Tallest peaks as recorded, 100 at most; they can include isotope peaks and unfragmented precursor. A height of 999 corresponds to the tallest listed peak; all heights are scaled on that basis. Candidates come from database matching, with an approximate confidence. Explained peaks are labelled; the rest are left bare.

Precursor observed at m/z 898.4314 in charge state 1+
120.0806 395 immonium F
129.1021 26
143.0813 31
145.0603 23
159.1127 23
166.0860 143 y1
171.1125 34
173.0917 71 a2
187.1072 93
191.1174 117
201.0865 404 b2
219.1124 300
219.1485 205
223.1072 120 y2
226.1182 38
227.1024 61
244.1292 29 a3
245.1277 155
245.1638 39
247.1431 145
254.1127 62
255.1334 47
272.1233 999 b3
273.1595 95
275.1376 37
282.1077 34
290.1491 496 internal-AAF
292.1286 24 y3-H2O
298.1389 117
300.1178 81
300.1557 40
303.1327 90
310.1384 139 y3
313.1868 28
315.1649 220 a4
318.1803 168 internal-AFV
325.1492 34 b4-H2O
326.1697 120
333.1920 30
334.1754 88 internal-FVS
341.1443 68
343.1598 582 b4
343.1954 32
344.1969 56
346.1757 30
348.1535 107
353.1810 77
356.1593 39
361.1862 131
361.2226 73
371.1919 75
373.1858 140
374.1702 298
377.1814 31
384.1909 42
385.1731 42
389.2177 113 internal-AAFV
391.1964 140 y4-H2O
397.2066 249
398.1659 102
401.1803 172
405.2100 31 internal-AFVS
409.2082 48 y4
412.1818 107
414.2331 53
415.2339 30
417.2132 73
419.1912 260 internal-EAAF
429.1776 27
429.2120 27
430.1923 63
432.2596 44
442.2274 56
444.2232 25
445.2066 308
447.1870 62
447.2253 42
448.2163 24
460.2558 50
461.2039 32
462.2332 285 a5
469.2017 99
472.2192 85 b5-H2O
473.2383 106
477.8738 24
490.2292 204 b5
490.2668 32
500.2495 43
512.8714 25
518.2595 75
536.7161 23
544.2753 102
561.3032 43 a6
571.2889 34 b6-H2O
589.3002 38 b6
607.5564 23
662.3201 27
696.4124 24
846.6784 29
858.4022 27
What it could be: {"AEAAFVSGF": 0.99}
PTMs: none
Chemical formula: C42H59N9O13
Calculated monoisotopic mass: 897.4232 Da
Precursor error: +1.0 ppm
Explained intensity: 48%
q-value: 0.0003
Protein: Homeobox protein EMX1 (EMX1, Q04741)
Protein's organism: Homo sapiens
Precursor neutral mass: 897.424 Da
Order not fixed by the main ion series: A1-E2

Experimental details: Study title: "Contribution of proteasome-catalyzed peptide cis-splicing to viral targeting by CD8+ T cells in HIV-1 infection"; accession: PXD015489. Material from Homo sapiens was analysed. The sample: strain: C8166; material: T cell line cells; treatment: HIV-1 IIIB infection; extract: HLA class I-bound peptides (W6/32 immunoprecipitation). Digestion enzyme: none used. The instrument in this experiment was Orbitrap Fusion Lumos.